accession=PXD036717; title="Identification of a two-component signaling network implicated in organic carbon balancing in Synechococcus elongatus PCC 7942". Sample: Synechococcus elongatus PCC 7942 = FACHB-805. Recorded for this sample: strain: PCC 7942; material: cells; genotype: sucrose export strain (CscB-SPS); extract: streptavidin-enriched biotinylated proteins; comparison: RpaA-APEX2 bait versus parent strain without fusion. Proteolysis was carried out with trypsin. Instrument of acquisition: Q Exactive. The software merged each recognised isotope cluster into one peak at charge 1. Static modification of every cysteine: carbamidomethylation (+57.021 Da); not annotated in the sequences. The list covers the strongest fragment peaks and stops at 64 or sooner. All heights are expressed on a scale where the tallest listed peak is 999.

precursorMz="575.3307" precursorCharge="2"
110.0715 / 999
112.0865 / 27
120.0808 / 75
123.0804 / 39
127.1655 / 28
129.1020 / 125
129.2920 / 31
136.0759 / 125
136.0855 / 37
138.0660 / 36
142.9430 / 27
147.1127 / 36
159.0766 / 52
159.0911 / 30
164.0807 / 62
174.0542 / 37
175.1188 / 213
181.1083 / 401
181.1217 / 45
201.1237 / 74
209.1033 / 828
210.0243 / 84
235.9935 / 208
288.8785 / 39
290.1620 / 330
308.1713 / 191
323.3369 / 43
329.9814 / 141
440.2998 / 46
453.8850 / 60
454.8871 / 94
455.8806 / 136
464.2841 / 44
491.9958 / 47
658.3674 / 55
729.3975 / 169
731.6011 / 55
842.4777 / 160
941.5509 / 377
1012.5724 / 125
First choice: HAVLAALQGNR (99%)
Mods: none | Chemical formula: C49H84N18O14 | Theoretical neutral mass: 1148.6414 Da | Mass error: +4.7 ppm | Intensity explained: 65% | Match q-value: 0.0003
Peaks accounted for:
| m/z | ion |
|---|---|
| 175.1188 | y1 |
| 658.3674 | y6 |
| 729.3975 | y7 |
| 842.4777 | y8 |
| 941.5509 | y9 |
| 209.1033 | b2 |
| 308.1713 | b3 |
| 290.1620 | b3-H2O |
| 181.1083 | a2 |
| 110.0715 | immonium H |
| 112.0865 | immonium R-NH3 |